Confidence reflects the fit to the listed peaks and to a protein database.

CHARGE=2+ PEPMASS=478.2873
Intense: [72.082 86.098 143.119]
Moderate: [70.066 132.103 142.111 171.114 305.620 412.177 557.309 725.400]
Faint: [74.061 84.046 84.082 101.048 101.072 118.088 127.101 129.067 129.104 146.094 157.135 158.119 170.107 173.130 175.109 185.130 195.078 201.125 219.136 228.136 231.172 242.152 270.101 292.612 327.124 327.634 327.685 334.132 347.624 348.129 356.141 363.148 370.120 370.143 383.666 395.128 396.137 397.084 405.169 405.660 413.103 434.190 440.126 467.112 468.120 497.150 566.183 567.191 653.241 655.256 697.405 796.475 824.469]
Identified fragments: 72.082 is Imm-V; 86.098 is Imm-L/I; 725.400 is b7; 70.066 is Imm-P; 132.103 is y1; 557.309 is b5; 84.046 is Imm-E-H2O; 697.405 is a7; 231.172 is y2; 327.685 is b6²⁺; 796.475 is a8; 74.061 is Imm-T; 824.469 is b8
Sequence: RELTGPAVL, firm, 98%
Mods: none
Chemical formula: C42H74N12O13
Calculated mass: 954.5498 Da
Intensity explained: 38%
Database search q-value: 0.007
Source protein: DNA polymerase delta catalytic subunit (POLD1, P28340)
Location: 180-188
Organism: Homo sapiens
Order not shown by the fragments: R1-G5

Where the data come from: The sample was obtained from Homo sapiens. Sample details: strain: HAP1; material: cultured cells; extract: HLA class I immunopeptides (W6/32 immunoprecipitation). Protease: none. Note that the data were acquired on Q Exactive HF with HCD fragmentation.